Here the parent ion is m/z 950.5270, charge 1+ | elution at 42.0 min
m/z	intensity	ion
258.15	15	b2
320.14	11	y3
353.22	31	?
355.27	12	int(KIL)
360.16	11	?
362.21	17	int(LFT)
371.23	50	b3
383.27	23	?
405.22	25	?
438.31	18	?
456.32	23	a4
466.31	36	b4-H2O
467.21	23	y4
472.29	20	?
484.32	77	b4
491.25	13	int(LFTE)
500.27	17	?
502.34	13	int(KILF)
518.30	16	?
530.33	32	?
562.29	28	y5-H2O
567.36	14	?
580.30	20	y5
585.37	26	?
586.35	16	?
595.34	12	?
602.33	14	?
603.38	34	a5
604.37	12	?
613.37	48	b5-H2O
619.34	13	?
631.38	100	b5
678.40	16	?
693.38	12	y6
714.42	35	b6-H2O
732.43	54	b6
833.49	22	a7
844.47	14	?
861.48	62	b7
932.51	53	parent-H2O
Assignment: EKILFTEA
Estimated confidence: high, 99%
PTMs: none
Theoretical neutral mass: 949.5120 Da
Precursor mass error: +8.1 ppm
Backbone bonds with an ion: 6 of 7
Protein match: 26S proteasome non-ATPase regulatory subunit 8 (PSMD8, P48556)
Neutral mass: 949.520 Da
Residues the ladder does not order: E1-K2

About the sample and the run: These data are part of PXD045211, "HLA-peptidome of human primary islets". The biological material was derived from Homo sapiens. Sample details: material: pancreatic islets; clinical group: non-diabetic donor; treatment: none (untreated); extract: HLA class I-bound peptides (W6/32 immunoprecipitation). No enzymatic digestion preceded the measurement of these peptides. MS used: timsTOF SCP.